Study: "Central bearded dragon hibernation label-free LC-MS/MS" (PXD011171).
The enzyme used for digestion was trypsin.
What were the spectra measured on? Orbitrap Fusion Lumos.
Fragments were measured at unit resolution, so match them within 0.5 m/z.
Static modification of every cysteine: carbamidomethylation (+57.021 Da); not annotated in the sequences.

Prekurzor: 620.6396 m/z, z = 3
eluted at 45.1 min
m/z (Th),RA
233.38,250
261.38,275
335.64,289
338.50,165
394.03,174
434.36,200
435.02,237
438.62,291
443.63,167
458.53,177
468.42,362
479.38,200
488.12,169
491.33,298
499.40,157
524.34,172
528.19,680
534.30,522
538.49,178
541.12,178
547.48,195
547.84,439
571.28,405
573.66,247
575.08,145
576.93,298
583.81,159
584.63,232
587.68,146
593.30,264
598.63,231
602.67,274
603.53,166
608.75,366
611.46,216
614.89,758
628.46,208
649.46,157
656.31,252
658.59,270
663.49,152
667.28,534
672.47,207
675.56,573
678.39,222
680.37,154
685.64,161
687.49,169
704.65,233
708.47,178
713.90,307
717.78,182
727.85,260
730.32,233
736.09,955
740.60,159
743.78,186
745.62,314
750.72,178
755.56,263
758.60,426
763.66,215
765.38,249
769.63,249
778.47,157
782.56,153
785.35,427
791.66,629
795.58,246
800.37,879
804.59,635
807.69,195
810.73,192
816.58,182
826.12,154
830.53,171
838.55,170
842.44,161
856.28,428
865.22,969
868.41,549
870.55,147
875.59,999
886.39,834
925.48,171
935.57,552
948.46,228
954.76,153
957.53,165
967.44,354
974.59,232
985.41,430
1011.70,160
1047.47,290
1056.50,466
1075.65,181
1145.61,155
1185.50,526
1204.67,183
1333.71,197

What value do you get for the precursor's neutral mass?
The expression (m/z − 1.00728) × 3 evaluates to 1858.897 Da.

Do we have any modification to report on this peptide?
No modifications to list.

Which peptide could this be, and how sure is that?
MEEHEETVAEKLVSTK
Confidence in the match: very high

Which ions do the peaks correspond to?
338.50  y6^2
434.36  y4
438.62  y8^2 or b11^3
488.12  y9^2
534.30  y14^3
538.49  y10^2 or b14^3
547.48  y5
593.30  b10^2
614.89  parent-H2O^3
656.31  b5
667.28  y12^2
675.56  y6
713.90  b12^2
736.09  y13^2
763.66  b13^2
785.35  b6
800.37  y14^2
804.59  y7
865.22  y15^2
868.41  b7-H2O
875.59  y8
886.39  b7
974.59  y9
985.41  b8
1056.50  b9
1075.65  y10
1185.50  b10
1204.67  y11
1333.71  y12